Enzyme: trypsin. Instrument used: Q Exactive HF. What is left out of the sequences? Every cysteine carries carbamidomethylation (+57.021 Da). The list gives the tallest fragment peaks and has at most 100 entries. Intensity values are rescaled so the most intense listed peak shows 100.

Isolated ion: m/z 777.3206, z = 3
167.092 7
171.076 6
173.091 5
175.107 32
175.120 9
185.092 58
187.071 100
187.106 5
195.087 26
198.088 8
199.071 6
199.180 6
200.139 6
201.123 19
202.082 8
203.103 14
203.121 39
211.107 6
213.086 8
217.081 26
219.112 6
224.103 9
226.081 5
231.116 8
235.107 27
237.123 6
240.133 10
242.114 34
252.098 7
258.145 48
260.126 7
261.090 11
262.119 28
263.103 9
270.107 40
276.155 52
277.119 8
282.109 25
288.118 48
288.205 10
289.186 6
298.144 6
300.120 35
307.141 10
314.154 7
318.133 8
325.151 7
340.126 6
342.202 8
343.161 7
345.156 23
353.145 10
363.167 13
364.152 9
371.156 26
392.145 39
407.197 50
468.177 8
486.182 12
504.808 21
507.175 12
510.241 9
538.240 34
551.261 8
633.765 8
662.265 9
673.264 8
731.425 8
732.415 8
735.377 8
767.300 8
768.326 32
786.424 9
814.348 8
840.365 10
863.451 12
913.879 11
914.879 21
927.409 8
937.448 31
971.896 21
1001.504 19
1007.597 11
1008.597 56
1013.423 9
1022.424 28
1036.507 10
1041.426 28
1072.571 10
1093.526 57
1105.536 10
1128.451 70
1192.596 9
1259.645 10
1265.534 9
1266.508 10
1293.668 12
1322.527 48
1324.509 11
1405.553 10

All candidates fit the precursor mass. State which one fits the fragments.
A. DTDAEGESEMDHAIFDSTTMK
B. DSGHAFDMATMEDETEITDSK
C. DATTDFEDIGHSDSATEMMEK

Answer: C

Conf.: secure, 99%
Marked peaks: 276.155 y2, 407.197 y3, 538.240 y4, 768.326 y6, 1041.426 y9, 1128.451 y10, 1265.534 y11, 1322.527 y12, 913.879 y16 2+, 187.071 b2, 288.118 b3, 258.145 y2-H2O, 767.300 y14-NH3 2+, 1013.423 y18-NH3 2+, 270.107 b3-H2O, 371.156 b4-H2O, 486.182 b5-H2O, 260.126 a3, 340.126 internal-HSD, 364.152 internal-TDF, 392.145 internal-DFE, 507.175 internal-DFED